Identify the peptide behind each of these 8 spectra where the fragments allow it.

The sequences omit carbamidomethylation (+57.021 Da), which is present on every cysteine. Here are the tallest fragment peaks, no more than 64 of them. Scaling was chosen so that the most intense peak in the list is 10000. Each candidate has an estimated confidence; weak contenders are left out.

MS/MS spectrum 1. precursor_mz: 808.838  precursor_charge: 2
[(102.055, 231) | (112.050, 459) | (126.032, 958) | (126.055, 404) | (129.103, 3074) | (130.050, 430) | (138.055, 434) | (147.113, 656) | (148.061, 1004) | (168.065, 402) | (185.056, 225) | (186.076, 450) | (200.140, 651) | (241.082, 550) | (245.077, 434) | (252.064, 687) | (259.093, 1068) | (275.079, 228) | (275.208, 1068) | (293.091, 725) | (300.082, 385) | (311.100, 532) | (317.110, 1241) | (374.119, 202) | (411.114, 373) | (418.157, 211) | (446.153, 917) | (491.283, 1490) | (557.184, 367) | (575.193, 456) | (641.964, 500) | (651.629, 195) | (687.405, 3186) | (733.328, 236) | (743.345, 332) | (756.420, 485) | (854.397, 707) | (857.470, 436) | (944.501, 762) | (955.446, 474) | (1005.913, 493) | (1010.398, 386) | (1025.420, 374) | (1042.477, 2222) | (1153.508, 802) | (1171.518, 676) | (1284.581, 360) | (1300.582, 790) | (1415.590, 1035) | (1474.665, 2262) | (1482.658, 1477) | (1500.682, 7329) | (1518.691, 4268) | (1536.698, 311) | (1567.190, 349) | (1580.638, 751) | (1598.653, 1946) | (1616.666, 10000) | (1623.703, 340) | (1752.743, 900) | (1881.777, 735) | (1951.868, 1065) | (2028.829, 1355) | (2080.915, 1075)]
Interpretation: SNDEESTS[+79.9663]PVSEKK
Estimated confidence: 99%
Modifications: phosphorylation on S8
Molecular formula: C61H102N17O32P
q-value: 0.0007
Precursor neutral mass: 1615.661 Da
Matched peaks:
| m/z | ion |
|---|---|
| 147.113 | y1+ |
| 275.208 | y2+ |
| 491.283 | y4+ |
| 687.405 | y6+ |
| 854.397 | y7+ |
| 955.446 | y8+ |
| 1042.477 | y9+ |
| 1171.518 | y10+ |
| 1300.582 | y11+ |
| 1415.590 | y12+ |
| 317.110 | b3+ |
| 446.153 | b4+ |
| 575.193 | b5+ |
| 129.103 | y1-H2O+ |
| 756.420 | y7-H3PO4+ |
| 857.470 | y8-H3PO4+ |
| 944.501 | y9-H3PO4+ |
| 1153.508 | y10-H2O+ |
| 185.056 | b2-NH3+ |
| 300.082 | b3-NH3+ |
| 557.184 | b5-H2O+ |
| 418.157 | a4+ |
| 1616.666 | p+ |
| 374.119 | internal-DEE |
| 102.055 | E immonium |

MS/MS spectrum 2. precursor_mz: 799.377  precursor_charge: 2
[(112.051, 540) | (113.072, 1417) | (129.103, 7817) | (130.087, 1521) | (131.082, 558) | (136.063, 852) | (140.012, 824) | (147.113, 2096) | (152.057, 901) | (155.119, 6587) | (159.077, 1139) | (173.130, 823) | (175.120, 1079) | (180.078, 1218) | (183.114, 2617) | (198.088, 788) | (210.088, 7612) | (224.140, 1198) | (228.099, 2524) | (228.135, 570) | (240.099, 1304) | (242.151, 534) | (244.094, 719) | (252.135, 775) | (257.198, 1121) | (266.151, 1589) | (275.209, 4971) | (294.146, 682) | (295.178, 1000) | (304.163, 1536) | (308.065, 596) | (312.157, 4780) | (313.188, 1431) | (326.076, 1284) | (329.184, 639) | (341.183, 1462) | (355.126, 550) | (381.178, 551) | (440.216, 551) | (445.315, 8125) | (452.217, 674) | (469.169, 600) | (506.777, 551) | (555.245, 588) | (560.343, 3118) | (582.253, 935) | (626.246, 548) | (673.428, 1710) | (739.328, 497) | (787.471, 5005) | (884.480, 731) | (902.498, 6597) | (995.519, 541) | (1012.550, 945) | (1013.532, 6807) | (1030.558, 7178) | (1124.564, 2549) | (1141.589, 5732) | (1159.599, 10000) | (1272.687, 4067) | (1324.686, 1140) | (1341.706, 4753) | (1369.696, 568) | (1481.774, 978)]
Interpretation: ASS[+79.9663]IEQDNLDGIKK
Estimated confidence: 95%
Lower-ranked matches: AS[+79.9663]SIEQDNLDGIKK [5%]
Localization is not certain.
Modifications: phosphorylation on S3
Molecular formula: C63H109N18O28P
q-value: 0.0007
Precursor neutral mass: 1596.739 Da
Matched peaks for the leading candidate:
| m/z | ion |
|---|---|
| 147.113 | y1+ |
| 275.209 | y2+ |
| 445.315 | y4+ |
| 560.343 | y5+ |
| 673.428 | y6+ |
| 787.471 | y7+ |
| 902.498 | y8+ |
| 1030.558 | y9+ |
| 1159.599 | y10+ |
| 1272.687 | y11+ |
| 159.077 | b2+ |
| 326.076 | b3+ |
| 129.103 | y1-H2O+ |
| 130.087 | y1-NH3+ |
| 257.198 | y2-H2O+ |
| 884.480 | y8-H2O+ |
| 1012.550 | y9-H2O+ |
| 1013.532 | y9-NH3+ |
| 506.777 | y9-H2O++ |
| 1141.589 | y10-H2O+ |
| 1341.706 | y12-H3PO4+ |
| 228.099 | b3-H3PO4+ |
| 308.065 | b3-H2O+ |
| 341.183 | b4-H3PO4+ |
| 131.082 | a2+ |
| 228.135 | internal-NL |
| 244.094 | internal-QD |

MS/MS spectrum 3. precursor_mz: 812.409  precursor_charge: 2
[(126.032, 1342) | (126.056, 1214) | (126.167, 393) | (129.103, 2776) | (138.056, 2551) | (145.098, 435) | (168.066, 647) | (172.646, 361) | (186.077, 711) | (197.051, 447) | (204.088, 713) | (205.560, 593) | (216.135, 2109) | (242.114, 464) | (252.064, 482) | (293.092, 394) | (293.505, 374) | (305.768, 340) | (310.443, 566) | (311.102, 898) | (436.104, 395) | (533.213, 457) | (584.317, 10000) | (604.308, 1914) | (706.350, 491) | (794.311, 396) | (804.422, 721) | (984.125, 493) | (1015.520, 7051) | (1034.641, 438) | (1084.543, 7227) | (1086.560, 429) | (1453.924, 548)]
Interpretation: LLSKS[+79.9663]PNVTPTSSGR
Estimated confidence: 90%
Modifications: phosphorylation on S5
Molecular formula: C65H115N20O26P
Precursor neutral mass: 1622.803 Da
Matched peaks:
| m/z | ion |
|---|---|
| 604.308 | y6+ |
| 804.422 | y8+ |
| 1015.520 | y10+ |
| 706.350 | b6+ |
| 1084.543 | y11-H3PO4+ |

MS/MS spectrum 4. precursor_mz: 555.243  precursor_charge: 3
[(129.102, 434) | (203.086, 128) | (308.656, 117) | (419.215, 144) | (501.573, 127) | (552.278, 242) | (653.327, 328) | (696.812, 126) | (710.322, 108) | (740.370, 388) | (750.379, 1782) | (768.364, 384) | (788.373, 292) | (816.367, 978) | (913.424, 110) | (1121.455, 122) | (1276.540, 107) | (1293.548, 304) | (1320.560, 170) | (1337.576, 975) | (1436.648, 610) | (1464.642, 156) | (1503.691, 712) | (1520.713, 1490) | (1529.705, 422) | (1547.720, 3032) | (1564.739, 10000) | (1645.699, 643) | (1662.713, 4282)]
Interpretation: SDRKES[+79.9663]MPTSFGGGK
Estimated confidence: 75%
Lower-ranked matches: S[+79.9663]DRKESMPTSFGGGK [10%]
Localization is not certain.
Precursor neutral mass: 1662.707 Da
Matched peaks for the leading candidate:
| m/z | ion |
|---|---|
| 552.278 | y6+ |
| 653.327 | y7+ |
| 750.379 | y8+ |
| 308.656 | b5++ |
| 129.102 | y1-H2O+ |
| 816.367 | b7-H3PO4+ |
| 913.424 | b8-H3PO4+ |
| 710.322 | b14-H3PO4++ |

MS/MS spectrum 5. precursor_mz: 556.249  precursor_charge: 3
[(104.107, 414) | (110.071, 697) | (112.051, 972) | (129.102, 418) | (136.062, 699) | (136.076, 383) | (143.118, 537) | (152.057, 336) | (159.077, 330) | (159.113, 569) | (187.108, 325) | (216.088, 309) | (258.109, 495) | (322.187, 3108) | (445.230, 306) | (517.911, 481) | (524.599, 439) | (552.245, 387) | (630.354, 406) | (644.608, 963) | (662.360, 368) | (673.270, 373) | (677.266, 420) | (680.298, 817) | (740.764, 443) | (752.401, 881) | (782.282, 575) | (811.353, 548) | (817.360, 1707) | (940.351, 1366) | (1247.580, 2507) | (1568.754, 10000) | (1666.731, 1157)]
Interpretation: RSQST[+79.9663]PIHQDDFR
Estimated confidence: 50%
Lower-ranked matches: RSQS[+79.9663]TPIHQDDFR [25%]; RS[+79.9663]QSTPIHQDDFR [15%]
Localization is not certain.
Precursor neutral mass: 1665.725 Da
Matched peaks for the leading candidate:
| m/z | ion |
|---|---|
| 322.187 | y2+ |
| 552.245 | y4+ |
| 680.298 | y5+ |
| 817.360 | y6+ |
| 673.270 | b11++ |
| 752.401 | b7-H3PO4+ |
| 445.230 | b8-H3PO4++ |
| 1247.580 | b11-H3PO4+ |
| 1666.731 | p+ |
| 110.071 | H immonium |

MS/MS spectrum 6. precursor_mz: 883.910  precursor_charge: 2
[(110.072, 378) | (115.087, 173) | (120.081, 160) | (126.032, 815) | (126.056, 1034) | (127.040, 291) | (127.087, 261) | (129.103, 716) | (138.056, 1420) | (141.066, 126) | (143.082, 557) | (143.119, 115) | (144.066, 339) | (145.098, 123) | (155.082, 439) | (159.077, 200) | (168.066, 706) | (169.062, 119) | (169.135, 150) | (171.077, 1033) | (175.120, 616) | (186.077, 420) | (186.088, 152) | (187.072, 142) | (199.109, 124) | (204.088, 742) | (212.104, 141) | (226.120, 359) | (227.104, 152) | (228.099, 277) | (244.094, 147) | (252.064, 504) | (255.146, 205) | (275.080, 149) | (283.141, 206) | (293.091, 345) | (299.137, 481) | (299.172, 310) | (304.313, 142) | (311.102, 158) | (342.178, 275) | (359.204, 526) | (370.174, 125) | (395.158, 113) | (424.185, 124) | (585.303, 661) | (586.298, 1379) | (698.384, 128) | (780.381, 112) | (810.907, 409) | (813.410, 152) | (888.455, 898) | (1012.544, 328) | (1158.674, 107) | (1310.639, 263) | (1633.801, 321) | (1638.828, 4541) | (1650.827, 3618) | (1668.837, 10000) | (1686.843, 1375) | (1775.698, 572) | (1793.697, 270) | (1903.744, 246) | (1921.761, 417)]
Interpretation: GTAS[+79.9663]SRDSLNLPESPR
Estimated confidence: 55%
Lower-ranked matches: GTASS[+79.9663]RDSLNLPESPR [30%]
Localization is not certain.
Precursor neutral mass: 1765.805 Da
Matched peaks for the leading candidate:
| m/z | ion |
|---|---|
| 175.120 | y1+ |
| 359.204 | y3+ |
| 585.303 | y5+ |
| 698.384 | y6+ |
| 1012.544 | y9+ |
| 159.077 | b2+ |
| 255.146 | y2-NH3+ |
| 342.178 | y3-NH3+ |
| 141.066 | b2-H2O+ |
| 212.104 | b3-H2O+ |
| 299.137 | b4-H3PO4+ |
| 1310.639 | b13-H3PO4+ |

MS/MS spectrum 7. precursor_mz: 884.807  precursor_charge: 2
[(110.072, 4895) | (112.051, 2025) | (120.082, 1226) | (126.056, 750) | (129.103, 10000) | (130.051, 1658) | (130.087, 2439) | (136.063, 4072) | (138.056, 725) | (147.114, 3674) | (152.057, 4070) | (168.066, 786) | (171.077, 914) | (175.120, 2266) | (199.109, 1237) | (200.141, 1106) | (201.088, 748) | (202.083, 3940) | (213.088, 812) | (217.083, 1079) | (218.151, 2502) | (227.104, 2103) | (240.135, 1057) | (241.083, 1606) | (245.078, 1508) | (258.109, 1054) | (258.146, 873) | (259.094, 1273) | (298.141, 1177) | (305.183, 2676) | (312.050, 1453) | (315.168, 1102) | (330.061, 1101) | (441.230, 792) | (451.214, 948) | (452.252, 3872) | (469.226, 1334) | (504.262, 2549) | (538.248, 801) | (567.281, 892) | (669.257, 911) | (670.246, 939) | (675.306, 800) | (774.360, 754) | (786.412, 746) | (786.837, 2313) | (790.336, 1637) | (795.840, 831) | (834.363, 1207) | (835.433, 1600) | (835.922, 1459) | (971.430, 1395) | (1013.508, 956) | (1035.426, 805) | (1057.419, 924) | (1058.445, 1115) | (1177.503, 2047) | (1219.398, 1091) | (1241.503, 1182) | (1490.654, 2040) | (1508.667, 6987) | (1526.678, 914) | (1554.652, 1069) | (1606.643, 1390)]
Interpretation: MSLHS[+79.9663]HDS[+79.9663]M[+15.9949]DFSAK
Estimated confidence: 99%
Modifications: phosphorylation on S5, phosphorylation on S8 and oxidation on M9
Molecular formula: C66H103N19O30P2S2
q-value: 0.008
Precursor neutral mass: 1767.599 Da
Matched peaks:
| m/z | ion |
|---|---|
| 147.114 | y1+ |
| 218.151 | y2+ |
| 305.183 | y3+ |
| 452.252 | y4+ |
| 567.281 | y5+ |
| 469.226 | b4+ |
| 129.103 | y1-H2O+ |
| 130.087 | y1-NH3+ |
| 200.141 | y2-H2O+ |
| 1035.426 | y9-H3PO4+ |
| 670.246 | y11-H3PO4++ |
| 451.214 | b4-H2O+ |
| 538.248 | b5-H3PO4+ |
| 675.306 | b6-H3PO4+ |
| 790.336 | b7-H3PO4+ |
| 1219.398 | b10-H3PO4+ |
| 441.230 | a4+ |
| 110.072 | H immonium |
| 120.082 | F immonium |

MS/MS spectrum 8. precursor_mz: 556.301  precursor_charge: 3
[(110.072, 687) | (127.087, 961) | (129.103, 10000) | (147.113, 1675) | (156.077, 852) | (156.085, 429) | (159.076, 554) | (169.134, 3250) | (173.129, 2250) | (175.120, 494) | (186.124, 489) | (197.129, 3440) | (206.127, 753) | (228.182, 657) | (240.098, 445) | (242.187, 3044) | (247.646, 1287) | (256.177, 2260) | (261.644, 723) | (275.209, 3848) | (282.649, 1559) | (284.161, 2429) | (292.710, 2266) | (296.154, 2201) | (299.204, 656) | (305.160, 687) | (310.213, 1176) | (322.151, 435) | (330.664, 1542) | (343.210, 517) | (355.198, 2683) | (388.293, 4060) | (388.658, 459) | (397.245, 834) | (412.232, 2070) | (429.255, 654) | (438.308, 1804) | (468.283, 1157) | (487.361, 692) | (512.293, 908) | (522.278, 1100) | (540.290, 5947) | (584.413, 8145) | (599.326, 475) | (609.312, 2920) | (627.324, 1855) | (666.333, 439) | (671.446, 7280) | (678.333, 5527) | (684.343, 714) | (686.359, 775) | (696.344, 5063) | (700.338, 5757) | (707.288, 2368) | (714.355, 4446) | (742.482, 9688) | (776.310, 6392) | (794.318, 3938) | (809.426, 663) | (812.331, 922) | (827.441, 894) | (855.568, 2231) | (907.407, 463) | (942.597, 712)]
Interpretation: RVSS[+79.9663]QSSLASPVLKK
Estimated confidence: 90%
Lower-ranked matches: RVS[+79.9663]SQSSLASPVLKK [5%]
Localization is not certain.
Modifications: phosphorylation on S4
Molecular formula: C68H124N21O25P
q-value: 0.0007
Precursor neutral mass: 1665.881 Da
Matched peaks for the leading candidate:
| m/z | ion |
|---|---|
| 147.113 | y1+ |
| 275.209 | y2+ |
| 388.293 | y3+ |
| 487.361 | y4+ |
| 584.413 | y5+ |
| 292.710 | y5++ |
| 671.446 | y6+ |
| 742.482 | y7+ |
| 855.568 | y8+ |
| 942.597 | y9+ |
| 256.177 | b2+ |
| 343.210 | b3+ |
| 812.331 | b7+ |
| 129.103 | y1-H2O+ |
| 412.232 | b4-H3PO4+ |
| 540.290 | b5-H3PO4+ |
| 627.324 | b6-H3PO4+ |
| 707.288 | b6-H2O+ |
| 714.355 | b7-H3PO4+ |
| 794.318 | b7-H2O+ |
| 827.441 | b8-H3PO4+ |
| 907.407 | b8-H2O+ |
| 228.182 | a2+ |
| 159.076 | internal-AS |
| 169.134 | internal-PV-CO |
| 197.129 | internal-PV |
| 242.187 | internal-LK |
| 284.161 | internal-SPV |
| 310.213 | internal-PVL |
| 355.198 | internal-ASPV |
| 397.245 | internal-SPVL |
| 438.308 | internal-PVLK |

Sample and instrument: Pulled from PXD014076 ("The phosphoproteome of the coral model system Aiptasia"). The origin of the sample is Exaiptasia diaphana. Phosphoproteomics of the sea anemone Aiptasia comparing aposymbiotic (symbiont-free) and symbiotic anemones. Enzyme: trypsin. Fragment m/z values are singly charged equivalents where a charge could be assigned, and as recorded otherwise.